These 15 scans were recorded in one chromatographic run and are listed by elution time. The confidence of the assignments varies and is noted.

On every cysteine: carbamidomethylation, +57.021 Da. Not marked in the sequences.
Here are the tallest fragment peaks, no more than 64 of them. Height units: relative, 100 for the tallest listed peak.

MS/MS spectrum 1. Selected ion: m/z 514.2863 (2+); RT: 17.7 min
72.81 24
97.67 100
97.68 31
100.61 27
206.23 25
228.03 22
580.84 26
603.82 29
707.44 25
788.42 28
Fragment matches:
mz,ion
788.42,y8
Ranking: {"APAANKASAAR": 0.60}
Observed mass: 1026.558 Da

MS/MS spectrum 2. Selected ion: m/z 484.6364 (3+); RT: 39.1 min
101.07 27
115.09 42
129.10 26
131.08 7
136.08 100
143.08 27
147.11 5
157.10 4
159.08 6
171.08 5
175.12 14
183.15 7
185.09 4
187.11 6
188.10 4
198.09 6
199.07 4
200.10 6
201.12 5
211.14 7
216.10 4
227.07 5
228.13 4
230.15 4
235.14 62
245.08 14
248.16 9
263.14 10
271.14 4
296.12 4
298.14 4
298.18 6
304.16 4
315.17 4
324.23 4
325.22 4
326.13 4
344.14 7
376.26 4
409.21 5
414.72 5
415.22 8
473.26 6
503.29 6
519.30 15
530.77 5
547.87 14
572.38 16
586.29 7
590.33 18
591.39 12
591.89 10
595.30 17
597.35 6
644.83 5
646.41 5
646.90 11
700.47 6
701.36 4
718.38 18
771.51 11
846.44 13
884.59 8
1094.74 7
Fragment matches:
mz,ion
147.11,y1
248.16,y2
376.26,y3
572.38,y5
700.47,y6
771.51,y7
884.59,y8
1094.74,y10
547.87,y10 2+
143.08,b2
271.14,b3
129.10,y1-H2O
230.15,y2-H2O
646.41,y12-H2O 2+
646.90,y12-NH3 2+
115.09,a2
298.18,int(SPL)
324.23,int(PLL)
325.22,int(KPV)
101.07,immonium Q
Ranking: {"AAQSPLLAKPVKTK": 0.99}
Bonds covered: 10 of 13
Species: Leishmania tarentolae
Observed mass: 1450.887 Da
Likely also present: YVEDVQQSAKER (3+), giving y1 175.12, b2 263.14, y2 304.16, y4 503.29, y5 590.33, y6 718.38, y7 846.44

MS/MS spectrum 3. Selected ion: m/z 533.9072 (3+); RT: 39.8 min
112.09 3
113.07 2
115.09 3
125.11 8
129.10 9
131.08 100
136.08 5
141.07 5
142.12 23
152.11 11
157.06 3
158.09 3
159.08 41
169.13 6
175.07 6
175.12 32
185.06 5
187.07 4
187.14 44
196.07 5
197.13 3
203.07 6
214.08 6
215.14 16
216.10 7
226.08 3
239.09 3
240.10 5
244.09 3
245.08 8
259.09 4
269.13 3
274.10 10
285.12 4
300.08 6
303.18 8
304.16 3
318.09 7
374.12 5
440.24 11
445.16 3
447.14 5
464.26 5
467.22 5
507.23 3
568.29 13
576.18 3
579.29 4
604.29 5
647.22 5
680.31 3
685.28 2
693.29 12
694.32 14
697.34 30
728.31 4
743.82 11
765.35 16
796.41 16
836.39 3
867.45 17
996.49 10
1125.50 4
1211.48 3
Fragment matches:
mz,ion
175.12,y1
304.16,y2
467.22,y3
728.31,y5
507.23,y7 2+
693.29,y10 2+
743.82,y11 2+
215.14,b2
158.09,y1-NH3
197.13,b2-H2O
187.14,a2
112.09,immonium R-NH3
136.08,immonium Y
Ranking: {"LTNEEERCTYER": 0.99}
Bonds covered: 7 of 11
Species: Leishmania tarentolae
Observed mass: 1598.700 Da
Likely also present: SADSDEEAVEQHQR (3+), giving b2 159.08, b3 274.10, y2 303.18, y3 440.24, y4 568.29, y5 697.34, y6 796.41, y7 867.45, y8 996.49

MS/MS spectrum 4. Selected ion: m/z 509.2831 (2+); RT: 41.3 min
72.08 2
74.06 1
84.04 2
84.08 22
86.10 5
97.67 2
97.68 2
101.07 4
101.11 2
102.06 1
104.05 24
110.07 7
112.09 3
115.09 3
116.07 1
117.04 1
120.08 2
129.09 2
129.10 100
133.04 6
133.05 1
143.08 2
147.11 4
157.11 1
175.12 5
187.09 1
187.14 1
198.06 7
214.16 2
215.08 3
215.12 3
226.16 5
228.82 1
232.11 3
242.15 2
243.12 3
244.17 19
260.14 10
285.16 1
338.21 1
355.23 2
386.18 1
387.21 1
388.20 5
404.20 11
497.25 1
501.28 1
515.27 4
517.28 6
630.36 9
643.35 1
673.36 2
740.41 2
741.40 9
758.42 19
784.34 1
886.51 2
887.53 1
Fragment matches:
mz,ion
147.11,y1
244.17,y2
404.20,y3
517.28,y4
630.36,y5
758.42,y6
260.14,b2
388.20,b3
501.28,b4
129.10,y1-H2O
226.16,y2-H2O
741.40,y6-NH3
243.12,b2-NH3
355.23,int(QLL)
387.21,int(LLC)
515.27,int(QLLC)
84.04,immonium Q-NH3
84.08,immonium K-NH3
86.10,immonium L/I
101.07,immonium Q
101.11,immonium K
104.05,immonium M
133.04,immonium C(cam)
Ranking: {"MKQLLCPK": 0.99}
Bonds covered: 6 of 7
Species: Leishmania tarentolae
Observed mass: 1016.552 Da

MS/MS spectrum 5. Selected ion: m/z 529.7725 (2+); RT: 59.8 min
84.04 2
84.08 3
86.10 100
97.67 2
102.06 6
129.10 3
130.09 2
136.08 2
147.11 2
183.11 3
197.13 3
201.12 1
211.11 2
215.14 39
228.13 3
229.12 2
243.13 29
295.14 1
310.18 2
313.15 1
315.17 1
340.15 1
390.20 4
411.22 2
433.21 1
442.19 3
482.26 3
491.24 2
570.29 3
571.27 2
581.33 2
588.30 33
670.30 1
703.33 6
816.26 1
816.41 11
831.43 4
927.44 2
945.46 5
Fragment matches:
mz,ion
147.11,y1
390.20,y3
491.24,y4
588.30,y5
703.33,y6
816.41,y7
243.13,b2
129.10,y1-H2O
130.09,y1-NH3
570.29,y5-H2O
571.27,y5-NH3
927.44,y8-H2O
215.14,a2
201.12,int(LD-CO)
229.12,int(LD)
295.14,int(PTN-H2O)
313.15,int(PTN)
442.19,int(PTNE)
84.04,immonium E-H2O
84.08,immonium K-NH3
86.10,immonium L/I
102.06,immonium E
Ranking: {"LELDPTNEK": 0.99}
Bonds covered: 6 of 8
Observed mass: 1057.530 Da
Likely also present: INSYVATYK (2+), giving b2 228.13, y2 310.18, b3 315.17, y3 411.22, y4 482.26, y5 581.33, y7 831.43, y8 945.46

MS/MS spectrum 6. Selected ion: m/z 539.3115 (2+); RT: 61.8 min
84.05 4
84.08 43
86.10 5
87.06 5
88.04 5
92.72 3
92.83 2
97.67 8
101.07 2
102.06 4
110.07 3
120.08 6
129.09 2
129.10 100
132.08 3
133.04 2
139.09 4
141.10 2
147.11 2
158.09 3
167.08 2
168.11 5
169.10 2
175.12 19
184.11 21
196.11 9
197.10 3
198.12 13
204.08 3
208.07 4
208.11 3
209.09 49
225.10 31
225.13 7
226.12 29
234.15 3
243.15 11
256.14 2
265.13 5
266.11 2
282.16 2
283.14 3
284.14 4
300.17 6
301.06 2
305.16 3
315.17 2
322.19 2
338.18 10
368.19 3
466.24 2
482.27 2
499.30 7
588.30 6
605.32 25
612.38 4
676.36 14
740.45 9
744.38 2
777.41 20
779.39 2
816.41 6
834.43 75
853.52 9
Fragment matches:
mz,ion
175.12,y1
499.30,y4
612.38,y5
740.45,y6
853.52,y7
225.10,b2
338.18,b3
466.24,b4
158.09,y1-NH3
482.27,y4-NH3
197.10,a2
84.05,immonium Q-NH3
86.10,immonium L/I
87.06,immonium N
101.07,immonium Q
110.07,immonium H
Ranking: {"SHIQLPINR": 0.99}
Bonds covered: 5 of 8
Species: Leishmania tarentolae
Observed mass: 1076.608 Da
Likely also present: NKGTAPWFR (2+), giving b2 243.15, b3 300.17, y2 322.19, y4 605.32, y5 676.36, y6 777.41, y7 834.43

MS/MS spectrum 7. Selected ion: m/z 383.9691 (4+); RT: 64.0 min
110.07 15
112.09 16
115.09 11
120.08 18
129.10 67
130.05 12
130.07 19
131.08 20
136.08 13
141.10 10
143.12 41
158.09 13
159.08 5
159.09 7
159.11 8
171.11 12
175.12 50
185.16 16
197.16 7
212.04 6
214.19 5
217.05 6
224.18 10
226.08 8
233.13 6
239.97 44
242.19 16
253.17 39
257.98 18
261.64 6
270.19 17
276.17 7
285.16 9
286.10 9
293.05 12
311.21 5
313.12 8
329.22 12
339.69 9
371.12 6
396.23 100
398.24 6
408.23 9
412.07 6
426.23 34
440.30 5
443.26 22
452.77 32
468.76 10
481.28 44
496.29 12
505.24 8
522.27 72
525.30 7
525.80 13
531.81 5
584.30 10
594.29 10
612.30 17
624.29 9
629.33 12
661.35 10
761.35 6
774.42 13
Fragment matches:
mz,ion
175.12,y1
522.27,y4
261.64,y4 2+
339.69,y5 2+
396.23,y6 2+
452.77,y7 2+
481.28,y8 2+
242.19,b2
329.22,b3
443.26,b4
629.33,b6
158.09,y1-NH3
505.24,y4-NH3
661.35,y5-NH3
774.42,y6-NH3
224.18,b2-H2O
311.21,b3-H2O
426.23,b4-NH3
612.30,b6-NH3
214.19,a2
143.12,int(GI-CO)
171.11,int(GI)
270.19,int(LR)
440.30,int(GILR)
112.09,immonium R-NH3
136.08,immonium Y
Ranking: {"KLSNEGILRPYSR": 0.99}
Bonds covered: 9 of 12
Species: Leishmania tarentolae
Observed mass: 1531.847 Da

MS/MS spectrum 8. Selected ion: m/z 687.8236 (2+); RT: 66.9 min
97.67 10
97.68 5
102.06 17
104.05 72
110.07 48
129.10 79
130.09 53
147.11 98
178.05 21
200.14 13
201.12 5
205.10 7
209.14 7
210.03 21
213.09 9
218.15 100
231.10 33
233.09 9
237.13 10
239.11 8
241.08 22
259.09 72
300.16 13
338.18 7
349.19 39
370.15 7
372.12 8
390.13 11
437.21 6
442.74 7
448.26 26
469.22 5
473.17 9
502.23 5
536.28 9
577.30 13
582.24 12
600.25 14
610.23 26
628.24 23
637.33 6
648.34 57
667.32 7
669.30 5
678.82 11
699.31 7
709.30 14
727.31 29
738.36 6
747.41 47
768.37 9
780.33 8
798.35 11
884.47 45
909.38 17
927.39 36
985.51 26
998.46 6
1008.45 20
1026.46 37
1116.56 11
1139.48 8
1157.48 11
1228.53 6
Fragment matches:
mz,ion
147.11,y1
218.15,y2
349.19,y3
448.26,y4
577.30,y5
648.34,y6
747.41,y7
884.47,y8
442.74,y8 2+
985.51,y9
1116.56,y10
259.09,b2
390.13,b3
628.24,b5
727.31,b6
798.35,b7
927.39,b8
1026.46,b9
1228.53,b11
129.10,y1-H2O
130.09,y1-NH3
200.14,y2-H2O
201.12,y2-NH3
241.08,b2-H2O
372.12,b3-H2O
473.17,b4-H2O
610.23,b5-H2O
709.30,b6-H2O
780.33,b7-H2O
909.38,b8-H2O
1008.45,b9-H2O
1139.48,b10-H2O
102.06,a1
231.10,a2
600.25,a5
699.31,a6
998.46,a9
678.82,precursor-H2O 2+
205.10,int(MT-CO)
209.14,int(HV-CO)
233.09,int(MT)
237.13,int(HV)
239.11,int(TH)
300.16,int(VAE)
338.18,int(THV)
370.15,int(MTH)
437.21,int(HVAE)
469.22,int(MTHV)
104.05,immonium M
110.07,immonium H
Ranking: {"EEMTHVAEVMAK": 0.99}
Bonds covered: 10 of 11
Species: Leishmania tarentolae
Observed mass: 1373.633 Da

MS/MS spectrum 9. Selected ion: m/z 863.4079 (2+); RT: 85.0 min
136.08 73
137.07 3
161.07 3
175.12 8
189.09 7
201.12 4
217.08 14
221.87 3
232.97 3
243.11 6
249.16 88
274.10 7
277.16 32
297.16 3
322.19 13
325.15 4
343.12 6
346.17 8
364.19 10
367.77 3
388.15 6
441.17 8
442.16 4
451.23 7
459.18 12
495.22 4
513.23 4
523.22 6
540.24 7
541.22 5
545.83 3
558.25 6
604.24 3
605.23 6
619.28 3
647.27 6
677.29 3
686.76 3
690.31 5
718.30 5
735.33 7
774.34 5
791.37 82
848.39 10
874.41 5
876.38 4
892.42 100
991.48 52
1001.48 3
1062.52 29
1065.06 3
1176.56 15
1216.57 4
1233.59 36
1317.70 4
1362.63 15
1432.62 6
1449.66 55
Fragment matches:
mz,ion
175.12,y1
322.19,y2
451.23,y3
791.37,y6
892.42,y7
991.48,y8
1062.52,y9
1176.56,y10
1233.59,y11
1362.63,y12
1449.66,y13
277.16,b2
364.19,b3
735.33,b7
677.29,y5-NH3
774.34,y6-NH3
874.41,y7-H2O
346.17,b3-H2O
647.27,b6-NH3
718.30,b7-NH3
249.16,a2
189.09,int(SE-CO)
201.12,int(IS)
217.08,int(SE)
243.11,int(GNA)
274.10,int(SEG)
388.15,int(SEGN)
136.08,immonium Y
Ranking: {"YISEGNAVTPNEEFR": 0.99}
Bonds covered: 11 of 14
Species: Leishmania tarentolae
Observed mass: 1724.801 Da

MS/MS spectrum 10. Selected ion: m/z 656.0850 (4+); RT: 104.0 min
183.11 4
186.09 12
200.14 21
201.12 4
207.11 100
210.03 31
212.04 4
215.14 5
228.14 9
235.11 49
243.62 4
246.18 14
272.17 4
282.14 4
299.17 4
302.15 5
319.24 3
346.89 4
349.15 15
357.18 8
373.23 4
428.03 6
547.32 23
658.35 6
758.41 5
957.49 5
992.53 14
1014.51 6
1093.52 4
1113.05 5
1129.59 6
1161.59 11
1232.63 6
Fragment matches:
mz,ion
246.18,y2
547.32,y5
992.53,y9
1129.59,y10
758.41,y20 3+
235.11,b2
349.15,b3
658.35,y6-H2O
207.11,a2
186.09,int(AN)
200.14,int(NL-CO)
215.14,int(LT)
228.14,int(NL)
299.17,int(ANL)
302.15,int(PGF)
357.18,int(NLE)
Ranking: {"YANLELTTRGEFPHGMKEPGFVK": 0.90}
Bonds covered: 6 of 22
Species: Leishmania tarentolae
Observed mass: 2620.311 Da

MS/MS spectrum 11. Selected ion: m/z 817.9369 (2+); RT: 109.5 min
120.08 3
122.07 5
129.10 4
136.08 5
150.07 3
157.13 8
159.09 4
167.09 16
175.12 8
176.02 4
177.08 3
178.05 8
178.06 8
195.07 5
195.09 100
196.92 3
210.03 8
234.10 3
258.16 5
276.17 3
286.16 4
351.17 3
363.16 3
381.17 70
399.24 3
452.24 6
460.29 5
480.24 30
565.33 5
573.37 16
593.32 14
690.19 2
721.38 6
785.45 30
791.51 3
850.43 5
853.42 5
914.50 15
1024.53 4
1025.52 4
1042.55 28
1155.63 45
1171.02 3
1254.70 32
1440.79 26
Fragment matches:
mz,ion
175.12,y1
460.29,y4
573.37,y5
785.45,y7
914.50,y8
1042.55,y9
1155.63,y10
1254.70,y11
1440.79,y12
195.09,b2
381.17,b3
480.24,b4
593.32,b5
721.38,b6
850.43,b7
258.16,y2-H2O
1025.52,y9-NH3
177.08,b2-H2O
363.16,b3-H2O
167.09,a2
452.24,a4
565.33,a5
286.16,int(WV)
399.24,int(WVL)
159.09,immonium W
Ranking: {"GHWVLQEPDIAITR": 0.99}
Bonds covered: 9 of 13
Species: Leishmania tarentolae
Observed mass: 1633.859 Da

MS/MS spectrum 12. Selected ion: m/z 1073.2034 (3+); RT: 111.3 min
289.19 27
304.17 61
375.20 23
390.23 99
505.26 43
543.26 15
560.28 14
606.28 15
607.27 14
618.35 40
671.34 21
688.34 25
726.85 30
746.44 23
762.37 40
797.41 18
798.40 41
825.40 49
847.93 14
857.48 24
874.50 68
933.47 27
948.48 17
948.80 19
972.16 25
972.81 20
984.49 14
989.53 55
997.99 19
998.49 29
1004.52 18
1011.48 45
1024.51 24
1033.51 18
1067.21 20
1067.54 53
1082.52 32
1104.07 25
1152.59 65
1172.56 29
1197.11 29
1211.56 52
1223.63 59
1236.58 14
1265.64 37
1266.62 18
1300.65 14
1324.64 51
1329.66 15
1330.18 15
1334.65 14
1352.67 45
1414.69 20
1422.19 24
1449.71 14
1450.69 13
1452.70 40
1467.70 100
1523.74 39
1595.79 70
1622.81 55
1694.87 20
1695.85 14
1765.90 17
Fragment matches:
mz,ion
289.19,y3
390.23,y4
505.26,y5
618.35,y6
746.44,y7
874.50,y8
989.53,y9
1152.59,y10
1223.63,y11
1352.67,y12
1467.70,y13
1595.79,y14
798.40,y14 2+
1694.87,y15
847.93,y15 2+
1765.90,y16
1104.07,y20 2+
1197.11,y21 2+
1265.64,y22 2+
1329.66,y23 2+
1422.19,y25 2+
304.17,b3
375.20,b4
560.28,b6
688.34,b7
825.40,b8
1011.48,b9
1082.52,b10
1211.56,b11
606.28,b11 2+
1324.64,b12
1452.70,b13
726.85,b13 2+
1523.74,b14
762.37,b14 2+
1622.81,b15
933.47,b17 2+
997.99,b18 2+
1033.51,b19 2+
1172.56,b21 2+
1236.58,b22 2+
1414.69,b25 2+
857.48,y8-NH3
1450.69,y13-NH3
543.26,b6-NH3
1024.51,b19-H2O 2+
797.41,a8
1067.21,precursor-H2O 3+
1067.54,precursor-NH3 3+
998.49,b18 2+ isotope
Ranking: {"FGVAGQQHWAELQAVKDEAYDQKLDTAAK": 0.98}
Bonds covered: 23 of 28
Species: Leishmania tarentolae
Observed mass: 3216.588 Da

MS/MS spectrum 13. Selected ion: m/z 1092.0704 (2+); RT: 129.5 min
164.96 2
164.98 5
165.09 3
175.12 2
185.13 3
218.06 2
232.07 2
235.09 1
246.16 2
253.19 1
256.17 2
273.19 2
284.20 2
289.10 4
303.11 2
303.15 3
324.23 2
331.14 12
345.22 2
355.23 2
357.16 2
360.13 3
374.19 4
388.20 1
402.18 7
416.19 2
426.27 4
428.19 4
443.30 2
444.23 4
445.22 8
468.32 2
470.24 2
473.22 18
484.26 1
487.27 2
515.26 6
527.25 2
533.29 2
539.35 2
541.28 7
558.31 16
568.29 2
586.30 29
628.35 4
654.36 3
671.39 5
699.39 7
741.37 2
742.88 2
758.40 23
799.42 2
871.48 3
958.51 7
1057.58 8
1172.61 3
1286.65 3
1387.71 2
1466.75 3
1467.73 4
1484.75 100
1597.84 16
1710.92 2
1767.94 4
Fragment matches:
mz,ion
175.12,y1
246.16,y2
345.22,y3
533.29,y5
758.40,y7
871.48,y8
958.51,y9
1057.58,y10
1172.61,y11
1286.65,y12
1387.71,y13
1484.75,y14
742.88,y14 2+
1597.84,y15
799.42,y15 2+
1710.92,y16
1767.94,y17
185.13,b2
256.17,b3
473.22,b5
586.30,b6
699.39,b7
741.37,y7-NH3
1466.75,y14-H2O
1467.73,y14-NH3
568.29,b6-H2O
445.22,a5
558.31,a6
671.39,a7
218.06,int(CG)
232.07,int(AC)
284.20,int(GII)
289.10,int(ACG)
303.11,int(AAC)
324.23,int(IIP)
331.14,int(CGI)
360.13,int(AACG)
402.18,int(ACGI)
444.23,int(CGII)
527.25,int(PTNDV)
Ranking: {"LAACGIIPTNDVSLPQGMVAR": 0.99}
Bonds covered: 17 of 20
Species: Leishmania tarentolae
Observed mass: 2182.126 Da

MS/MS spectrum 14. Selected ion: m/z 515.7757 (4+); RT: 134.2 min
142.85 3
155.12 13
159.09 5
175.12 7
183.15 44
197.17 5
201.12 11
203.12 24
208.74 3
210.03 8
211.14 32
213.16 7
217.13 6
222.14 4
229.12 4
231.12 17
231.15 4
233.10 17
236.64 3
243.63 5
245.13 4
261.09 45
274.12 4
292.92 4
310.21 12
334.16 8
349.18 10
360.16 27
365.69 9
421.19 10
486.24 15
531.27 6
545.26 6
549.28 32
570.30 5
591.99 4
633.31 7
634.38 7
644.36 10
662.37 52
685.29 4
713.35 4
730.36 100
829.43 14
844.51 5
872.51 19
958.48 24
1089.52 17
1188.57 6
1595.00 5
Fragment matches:
mz,ion
175.12,y1
349.18,y3
486.24,y4
243.63,y4 2+
633.31,y5
730.36,y6
365.69,y6 2+
829.43,y7
958.48,y8
1089.52,y9
545.26,y9 2+
1188.57,y10
549.28,b4
662.37,b5
872.51,b7
245.13,y2-NH3
713.35,y6-NH3
531.27,b4-H2O
644.36,b5-H2O
634.38,a5
844.51,a7
183.15,int(IP-CO)
201.12,int(EV-CO)
203.12,int(VM-CO)
211.14,int(IP)
213.16,int(LV)
229.12,int(EV)
231.12,int(VM)
233.10,int(ME-CO)
261.09,int(ME)
274.12,int(SW)
310.21,int(PLV)
334.16,int(WF)
360.16,int(VME)
421.19,int(SWF)
570.30,int(PLVME)
159.09,immonium W
Ranking: {"KSWFIPLVMEVPFHSSR": 0.99}
Bonds covered: 11 of 16
Species: Leishmania tarentolae
Observed mass: 2059.074 Da

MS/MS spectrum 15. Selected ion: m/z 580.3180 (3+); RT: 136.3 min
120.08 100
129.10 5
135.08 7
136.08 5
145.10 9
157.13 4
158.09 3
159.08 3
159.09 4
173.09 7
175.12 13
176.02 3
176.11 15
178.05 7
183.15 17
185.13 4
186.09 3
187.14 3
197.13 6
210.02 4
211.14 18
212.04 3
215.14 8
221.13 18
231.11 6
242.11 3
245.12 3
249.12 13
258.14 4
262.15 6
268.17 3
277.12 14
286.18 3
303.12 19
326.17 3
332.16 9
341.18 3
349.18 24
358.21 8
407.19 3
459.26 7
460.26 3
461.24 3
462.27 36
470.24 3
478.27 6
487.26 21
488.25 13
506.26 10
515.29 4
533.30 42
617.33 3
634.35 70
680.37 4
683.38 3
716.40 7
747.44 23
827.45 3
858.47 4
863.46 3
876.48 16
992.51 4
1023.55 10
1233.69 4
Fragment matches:
mz,ion
175.12,y1
262.15,y2
349.18,y3
462.27,y4
533.30,y5
634.35,y6
747.44,y7
876.48,y8
1023.55,y9
1233.69,y11
249.12,b2
407.19,b4
506.26,b5
716.40,b7
863.46,b8
992.51,b9
158.09,y1-NH3
245.12,y2-NH3
515.29,y5-H2O
858.47,y8-H2O
231.11,b2-H2O
332.16,b3-H2O
488.25,b5-H2O
221.13,a2
478.27,a5
145.10,int(TA-CO)
157.13,int(AL-CO)
159.08,int(TG)
173.09,int(TA)
183.15,int(PL-CO)
185.13,int(AL)
187.14,int(IT-CO)
197.13,int(VP)
211.14,int(PL)
215.14,int(IT)
258.14,int(TGV)
268.17,int(ITA-H2O)
277.12,int(FE)
286.18,int(ITA)
358.21,int(PLF)
487.26,int(PLFE)
120.08,immonium F
Ranking: {"FTTGVPLFEITALSSR": 0.99}
Bonds covered: 12 of 15
Species: Leishmania tarentolae
Observed mass: 1737.932 Da

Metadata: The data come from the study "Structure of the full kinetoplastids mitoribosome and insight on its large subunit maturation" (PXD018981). Species listed for the study: Leishmania tarentolae and Trypanosoma cruzi cruzi. Proteins precipitated in cold ammonium acetate/methanol, digested with trypsin, analysed by nanoLC-MS/MS on a Q Exactive Plus with EASY-nanoLC 1000, label-free. Digestion: trypsin. The fragments were produced by HCD.